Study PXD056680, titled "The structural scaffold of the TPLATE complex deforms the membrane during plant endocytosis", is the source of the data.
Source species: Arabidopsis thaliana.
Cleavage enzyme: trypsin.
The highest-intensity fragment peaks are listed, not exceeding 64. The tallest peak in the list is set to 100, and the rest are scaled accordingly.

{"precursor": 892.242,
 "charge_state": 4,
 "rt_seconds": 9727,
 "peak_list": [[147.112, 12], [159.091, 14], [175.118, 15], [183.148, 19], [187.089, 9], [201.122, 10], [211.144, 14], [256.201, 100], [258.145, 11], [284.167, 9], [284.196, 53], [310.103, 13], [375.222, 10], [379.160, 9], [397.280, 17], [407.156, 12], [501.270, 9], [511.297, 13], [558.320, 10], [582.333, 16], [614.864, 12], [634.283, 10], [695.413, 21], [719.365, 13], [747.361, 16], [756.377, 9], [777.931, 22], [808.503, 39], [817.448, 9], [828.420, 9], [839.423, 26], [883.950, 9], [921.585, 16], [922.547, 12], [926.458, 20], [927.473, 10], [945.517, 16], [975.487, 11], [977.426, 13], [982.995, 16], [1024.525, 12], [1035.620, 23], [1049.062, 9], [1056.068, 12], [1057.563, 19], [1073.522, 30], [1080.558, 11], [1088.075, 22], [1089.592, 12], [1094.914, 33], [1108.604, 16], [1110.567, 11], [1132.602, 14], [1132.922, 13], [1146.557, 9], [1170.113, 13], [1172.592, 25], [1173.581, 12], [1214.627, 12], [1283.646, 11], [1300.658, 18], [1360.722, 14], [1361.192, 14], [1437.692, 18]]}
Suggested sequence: (cam)-ILLVTIHHMLYPITVDVLHQVFSPYGFVEK 80%
Identified fragments: 256.201 a2, 284.196 b2, 1094.914 y28+++, 1073.522 y9, 839.423 y7, 1172.592 y10, 1088.075 y19++, 926.458 y8, 183.148 int. PI-CO, 1300.658 y11, 397.280 b3, 982.995 y17++, 211.144 int. PI, 1132.602 y29+++, 719.365 y12++, 147.112 y1, 614.864 b10++, 258.145 y2-H2O, 558.320 b9++, 375.222 y3, 201.122 int. VT